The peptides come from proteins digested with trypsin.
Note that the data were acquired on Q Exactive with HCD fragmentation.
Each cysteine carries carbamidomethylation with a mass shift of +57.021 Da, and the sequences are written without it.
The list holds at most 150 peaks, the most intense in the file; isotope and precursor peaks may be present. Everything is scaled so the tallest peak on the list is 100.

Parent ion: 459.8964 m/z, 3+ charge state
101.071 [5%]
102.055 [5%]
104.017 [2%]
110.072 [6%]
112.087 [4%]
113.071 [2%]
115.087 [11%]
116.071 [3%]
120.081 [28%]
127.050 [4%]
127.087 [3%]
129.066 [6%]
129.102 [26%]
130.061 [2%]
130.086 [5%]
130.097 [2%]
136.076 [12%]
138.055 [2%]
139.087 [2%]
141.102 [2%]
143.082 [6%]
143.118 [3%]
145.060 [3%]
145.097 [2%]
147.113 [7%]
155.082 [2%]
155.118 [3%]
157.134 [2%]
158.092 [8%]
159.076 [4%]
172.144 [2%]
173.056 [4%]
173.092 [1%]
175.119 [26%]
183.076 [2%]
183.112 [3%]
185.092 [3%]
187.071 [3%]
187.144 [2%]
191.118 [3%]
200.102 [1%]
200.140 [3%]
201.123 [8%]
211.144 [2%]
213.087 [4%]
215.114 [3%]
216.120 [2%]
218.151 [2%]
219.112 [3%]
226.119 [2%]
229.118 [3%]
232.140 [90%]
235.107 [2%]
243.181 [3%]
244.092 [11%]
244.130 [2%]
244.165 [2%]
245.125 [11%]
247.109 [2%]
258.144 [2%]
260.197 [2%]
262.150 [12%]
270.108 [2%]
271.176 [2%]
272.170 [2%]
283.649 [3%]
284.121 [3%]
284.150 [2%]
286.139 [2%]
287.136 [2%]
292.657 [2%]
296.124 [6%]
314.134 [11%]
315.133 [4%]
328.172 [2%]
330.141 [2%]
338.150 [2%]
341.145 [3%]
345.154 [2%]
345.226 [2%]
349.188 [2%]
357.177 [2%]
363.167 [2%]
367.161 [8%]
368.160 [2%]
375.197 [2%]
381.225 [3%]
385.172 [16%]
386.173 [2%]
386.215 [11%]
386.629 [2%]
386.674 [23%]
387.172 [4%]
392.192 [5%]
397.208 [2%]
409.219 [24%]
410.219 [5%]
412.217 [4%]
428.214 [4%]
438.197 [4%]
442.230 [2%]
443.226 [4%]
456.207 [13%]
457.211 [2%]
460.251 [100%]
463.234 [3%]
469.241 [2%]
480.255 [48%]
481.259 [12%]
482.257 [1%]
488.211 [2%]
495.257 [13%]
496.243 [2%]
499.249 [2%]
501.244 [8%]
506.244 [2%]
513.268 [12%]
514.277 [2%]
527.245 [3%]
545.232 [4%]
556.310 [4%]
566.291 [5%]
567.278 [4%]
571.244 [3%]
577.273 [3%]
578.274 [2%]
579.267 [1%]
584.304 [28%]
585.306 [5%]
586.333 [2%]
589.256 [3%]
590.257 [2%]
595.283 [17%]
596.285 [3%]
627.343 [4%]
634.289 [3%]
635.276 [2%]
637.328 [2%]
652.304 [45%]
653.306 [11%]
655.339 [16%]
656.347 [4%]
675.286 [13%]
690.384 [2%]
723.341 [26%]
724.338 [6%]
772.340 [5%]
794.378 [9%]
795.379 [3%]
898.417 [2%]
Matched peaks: y1 +R at 175.119, y2 +S at 262.150, y3 +F at 409.219, y4 +A at 480.255, y5 +D at 595.283, y6 +G at 652.304, y7 +A at 723.341, y8 +A at 794.378, b2 +KA at 200.140, b4 +PD at 412.217, b5 +T at 513.268, b6 +A at 584.304, b6(2+) at 292.657, b7 +A at 655.339, b7(2+) at 328.172, b10 +AGD at 898.417, y1-NH3 at 158.092, y2-NH3 at 245.125, y3-NH3 at 392.192, y4-NH3 at 463.234, y5-H2O at 577.273, y6-H2O at 634.289, y6-NH3 at 635.276, b2-NH3 at 183.112, b5-H2O at 495.257, b5-NH3 at 496.243, b6-H2O at 566.291, b6-NH3 at 567.278, b6-H2O(2+) at 283.649, b7-H2O at 637.328, a2 at 172.144, a6 at 556.310, a7 at 627.343, int AG-CO at 101.071, int AA-CO at 115.087, int AG at 129.066, int AA at 143.082, int GD-CO at 145.060, int TA-CO at 145.097, int TA-H2O at 155.082, int DA-CO at 159.076, int GD at 173.056, int TA at 173.092, int PD-CO at 185.092, int DA at 187.071, int AF-CO at 191.118, int AAG at 200.102, int PD at 213.087, int AF at 219.112, int TAA-H2O at 226.119, int FS at 235.107, int AGD at 244.092, int TAA at 244.130, int APD at 284.121, int PDT-H2O at 296.124, int PDT at 314.134, int APDT at 385.172, int PDTAA at 456.207, int PDTAAA at 527.245, imm. R-NH3 at 112.087, imm. F at 120.081, b6-H2O(2+)+i at 284.150, int APDT+i at 386.173, y3+i at 410.219, int PDTAA+i at 457.211, y4+i at 481.259, y5-H2O+i at 578.274, b6+i at 585.306, y5+i at 596.285, y6+i at 653.306, b7+i at 656.347, y7+i at 724.338, y8+i at 795.379
Peptide: KAPDTAAAGDAFSR 0.99
Modifications: none
Elemental formula: C58H92N18O21
Theoretical neutral mass: 1376.6684 Da
Intensity explained: 55%
Cleavages seen: 11 of 13
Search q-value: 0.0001
Order not shown by the fragments: K1-A2, P3-D4